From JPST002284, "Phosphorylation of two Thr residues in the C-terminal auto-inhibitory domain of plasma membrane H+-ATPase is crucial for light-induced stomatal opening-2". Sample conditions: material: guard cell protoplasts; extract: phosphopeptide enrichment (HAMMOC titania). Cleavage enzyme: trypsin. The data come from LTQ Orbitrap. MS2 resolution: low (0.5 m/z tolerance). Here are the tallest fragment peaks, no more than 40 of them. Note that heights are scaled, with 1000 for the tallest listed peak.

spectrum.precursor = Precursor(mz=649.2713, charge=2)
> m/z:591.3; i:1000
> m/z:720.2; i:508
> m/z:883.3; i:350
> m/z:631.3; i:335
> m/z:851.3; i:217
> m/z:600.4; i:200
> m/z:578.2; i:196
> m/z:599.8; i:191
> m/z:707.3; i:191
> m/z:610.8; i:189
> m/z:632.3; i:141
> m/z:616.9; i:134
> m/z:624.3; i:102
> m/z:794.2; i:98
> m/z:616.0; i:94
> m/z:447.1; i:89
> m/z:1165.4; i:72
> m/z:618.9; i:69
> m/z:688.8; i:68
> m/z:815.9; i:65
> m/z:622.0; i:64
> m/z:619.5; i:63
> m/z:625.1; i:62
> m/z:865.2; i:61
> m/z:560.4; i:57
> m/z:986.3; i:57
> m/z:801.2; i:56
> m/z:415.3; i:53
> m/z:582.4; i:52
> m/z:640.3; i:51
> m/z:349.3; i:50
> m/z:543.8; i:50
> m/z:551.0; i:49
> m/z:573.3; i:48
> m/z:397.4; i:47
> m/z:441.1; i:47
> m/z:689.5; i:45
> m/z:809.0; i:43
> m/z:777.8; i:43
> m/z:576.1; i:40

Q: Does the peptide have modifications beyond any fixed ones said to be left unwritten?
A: Yes. What should be reported: phosphorylation on S9.

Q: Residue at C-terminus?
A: N = asparagine.

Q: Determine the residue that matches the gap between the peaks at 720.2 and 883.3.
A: The residue matching the gap of 163.1 is tyrosine (Y), residue mass 163.1.

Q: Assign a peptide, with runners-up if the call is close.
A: LSTIYEGSS[Phospho]FN (confidence 0.98)

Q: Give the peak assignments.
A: 447.1: y3+, 591.3: y5+, 720.2: y6+, 883.3: y7+, 415.3: b4+, 578.2: b5+, 707.3: b6+, 851.3: b8+, 1165.4: b10+, 865.2: y7-H2O+, 397.4: b4-H2O+, 560.4: b5-H2O+, 600.4: precursor-H3PO4++, 640.3: precursor-H2O++

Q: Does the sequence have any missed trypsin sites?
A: Missed sites: 0.